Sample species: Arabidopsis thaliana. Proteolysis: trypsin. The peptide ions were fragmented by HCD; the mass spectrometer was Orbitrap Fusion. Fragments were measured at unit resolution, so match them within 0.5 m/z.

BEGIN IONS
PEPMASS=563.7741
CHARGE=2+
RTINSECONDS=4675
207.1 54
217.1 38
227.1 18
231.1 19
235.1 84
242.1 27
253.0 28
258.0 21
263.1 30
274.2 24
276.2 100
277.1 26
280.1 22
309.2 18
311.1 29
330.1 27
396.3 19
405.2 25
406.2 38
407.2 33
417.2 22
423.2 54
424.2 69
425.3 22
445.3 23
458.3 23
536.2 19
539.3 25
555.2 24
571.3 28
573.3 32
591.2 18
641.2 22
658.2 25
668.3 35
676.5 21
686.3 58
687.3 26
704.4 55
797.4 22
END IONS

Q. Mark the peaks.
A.
276.2  y3
423.2  y4
263.1  b2
591.2  b6
704.4  b7
405.2  y4-H2O
573.3  b6-H2O
235.1  a2

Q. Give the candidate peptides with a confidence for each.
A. FDSGPSLFSGL - 99%

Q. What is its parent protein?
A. Uncharacterized protein T8L23.23 (T8L23.23, Q9FVS7), residues 101 to 111; number of other genes with the same peptide: 4.

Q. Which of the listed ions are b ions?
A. b2, b6 and b7.

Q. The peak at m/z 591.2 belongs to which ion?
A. m/z 591.2 corresponds to b6, i.e. the first 6 residues (FDSGPS), charge 1+.

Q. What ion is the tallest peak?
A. The m/z 276.2 peak is y3, meaning the last 3 residues (SGL), charge 1+.